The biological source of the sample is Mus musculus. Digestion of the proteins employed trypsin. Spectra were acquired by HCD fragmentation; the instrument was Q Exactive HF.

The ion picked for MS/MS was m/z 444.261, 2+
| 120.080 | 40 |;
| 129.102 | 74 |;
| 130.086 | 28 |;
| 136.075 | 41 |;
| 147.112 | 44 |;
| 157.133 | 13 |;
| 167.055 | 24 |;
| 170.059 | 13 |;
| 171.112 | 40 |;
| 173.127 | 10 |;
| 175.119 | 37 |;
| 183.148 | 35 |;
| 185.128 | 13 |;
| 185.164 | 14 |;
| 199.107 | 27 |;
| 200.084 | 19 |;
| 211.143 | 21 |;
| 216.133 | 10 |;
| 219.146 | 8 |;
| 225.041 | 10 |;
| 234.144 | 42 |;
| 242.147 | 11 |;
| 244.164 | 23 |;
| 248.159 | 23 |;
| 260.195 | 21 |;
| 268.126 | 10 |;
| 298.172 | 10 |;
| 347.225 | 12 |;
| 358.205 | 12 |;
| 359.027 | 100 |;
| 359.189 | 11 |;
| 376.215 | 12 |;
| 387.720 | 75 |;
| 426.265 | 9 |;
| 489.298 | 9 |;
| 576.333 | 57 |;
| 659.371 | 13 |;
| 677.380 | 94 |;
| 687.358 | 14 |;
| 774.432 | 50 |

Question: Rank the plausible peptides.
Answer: IPTSLQTK
Probability: 0.99

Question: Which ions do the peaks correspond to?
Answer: {"147.112": "y1", "248.159": "y2", "376.215": "y3", "489.298": "y4", "576.333": "y5", "677.380": "y6", "774.432": "y7", "387.720": "y7²⁺", "211.143": "b2", "129.102": "y1-H2O", "130.086": "y1-NH3", "358.205": "y3-H2O", "359.189": "y3-NH3", "659.371": "y6-H2O", "183.148": "a2", "171.112": "PT-CO internal", "199.107": "PT internal", "242.147": "LQ internal"}

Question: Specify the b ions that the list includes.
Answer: b2.

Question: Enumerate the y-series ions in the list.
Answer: y1, y2, y3, y4, y5, y6 and y7.

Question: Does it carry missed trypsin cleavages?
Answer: Zero missed sites.